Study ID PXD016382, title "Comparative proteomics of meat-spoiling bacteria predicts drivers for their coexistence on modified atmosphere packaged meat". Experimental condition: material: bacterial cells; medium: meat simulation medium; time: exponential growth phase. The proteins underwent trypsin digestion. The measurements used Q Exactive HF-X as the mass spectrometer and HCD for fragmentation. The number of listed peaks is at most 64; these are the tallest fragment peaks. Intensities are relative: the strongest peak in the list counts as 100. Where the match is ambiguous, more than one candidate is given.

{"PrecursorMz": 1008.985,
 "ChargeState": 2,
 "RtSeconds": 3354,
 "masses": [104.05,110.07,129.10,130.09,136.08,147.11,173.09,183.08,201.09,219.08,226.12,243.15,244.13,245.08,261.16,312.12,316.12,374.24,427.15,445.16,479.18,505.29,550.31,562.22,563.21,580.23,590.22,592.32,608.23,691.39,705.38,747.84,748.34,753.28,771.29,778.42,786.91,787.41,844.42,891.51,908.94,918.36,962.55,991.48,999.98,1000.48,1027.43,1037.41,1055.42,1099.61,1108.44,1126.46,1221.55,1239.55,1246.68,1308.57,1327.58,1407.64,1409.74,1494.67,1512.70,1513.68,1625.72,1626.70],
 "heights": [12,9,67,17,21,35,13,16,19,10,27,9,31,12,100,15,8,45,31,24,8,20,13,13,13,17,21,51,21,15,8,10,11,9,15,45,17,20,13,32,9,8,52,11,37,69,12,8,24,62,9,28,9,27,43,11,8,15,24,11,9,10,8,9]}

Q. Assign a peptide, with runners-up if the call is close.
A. EAEDYYFHALSVSMLNK 0.99

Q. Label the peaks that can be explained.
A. 261.16 = y2, 1000.48 = p-NH3^2, 129.10 = y1-H2O, 1099.61 = y10, 962.55 = y9, 592.32 = y5, 778.42 = y7, 374.24 = y3, 1246.68 = y11, 999.98 = p-H2O^2, 147.11 = y1, 891.51 = y8, 427.15 = b4-H2O, 244.13 = y2-NH3, 1126.46 = b9, 1239.55 = b10, 445.16 = b4, 1409.74 = y12, 1055.42 = b8, 608.23 = b5, 590.22 = b5-H2O, 136.08 = imm Y, 505.29 = y4, 787.41 = y13^2+i, 201.09 = b2, 130.09 = y1-NH3, 786.91 = y13^2, 580.23 = a5, 183.08 = b2-H2O, 312.12 = b3-H2O, 771.29 = b6, 1407.64 = b12-H2O, 691.39 = y6, 550.31 = y10^2, 844.42 = y14^2, 173.09 = a2, 104.05 = imm M, 245.08 = ED internal, 1027.43 = a8, 748.34 = b13-H2O^2+i, 1494.67 = b13-H2O, 1308.57 = b11-H2O, 219.08 = SM internal, 747.84 = b13-H2O^2, 110.07 = imm H, 1221.55 = b10-H2O, 908.94 = y15^2, 243.15 = y2-H2O, 753.28 = b6-H2O, 1512.70 = b13, 1037.41 = b8-H2O, 918.36 = b7, 316.12 = AED internal, 479.18 = AEDY internal, 1625.72 = b14-H2O, 705.38 = y12^2

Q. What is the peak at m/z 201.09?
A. mz=201.09; ion=b2; description=the first 2 residues (EA), charge 1+

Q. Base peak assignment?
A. What appears at m/z 261.16 is y2, namely the last 2 residues (NK), charge 1+.